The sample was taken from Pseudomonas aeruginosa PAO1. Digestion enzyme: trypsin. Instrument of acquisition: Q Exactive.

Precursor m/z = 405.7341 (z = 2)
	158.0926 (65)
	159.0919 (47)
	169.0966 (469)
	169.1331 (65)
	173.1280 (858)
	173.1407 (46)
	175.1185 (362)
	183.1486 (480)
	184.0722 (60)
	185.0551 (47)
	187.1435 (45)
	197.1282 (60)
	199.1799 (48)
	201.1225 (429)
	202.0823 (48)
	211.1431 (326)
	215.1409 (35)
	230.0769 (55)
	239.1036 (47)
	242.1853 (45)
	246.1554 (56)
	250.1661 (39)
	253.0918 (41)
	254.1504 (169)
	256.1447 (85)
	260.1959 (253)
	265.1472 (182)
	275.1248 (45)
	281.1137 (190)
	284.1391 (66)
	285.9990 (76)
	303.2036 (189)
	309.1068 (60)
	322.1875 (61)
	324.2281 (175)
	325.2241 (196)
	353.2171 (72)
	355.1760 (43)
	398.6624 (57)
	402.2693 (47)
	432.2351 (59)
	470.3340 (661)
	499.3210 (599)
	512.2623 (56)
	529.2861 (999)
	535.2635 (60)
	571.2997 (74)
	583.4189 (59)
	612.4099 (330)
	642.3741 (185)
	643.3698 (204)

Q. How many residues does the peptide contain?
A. The peptide has 7 residues.

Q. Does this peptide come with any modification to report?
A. None.

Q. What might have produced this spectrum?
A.
1. APLPWAR (firm)

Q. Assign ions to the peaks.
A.
529.2861,y4
169.0966,b2
175.1185,y1
642.3741,y5
265.1472,y4^2+
158.0926,y1-17
432.2351,y3
512.2623,y4-17
246.1554,y2
159.0919,immonium W
355.1760,int(PWA)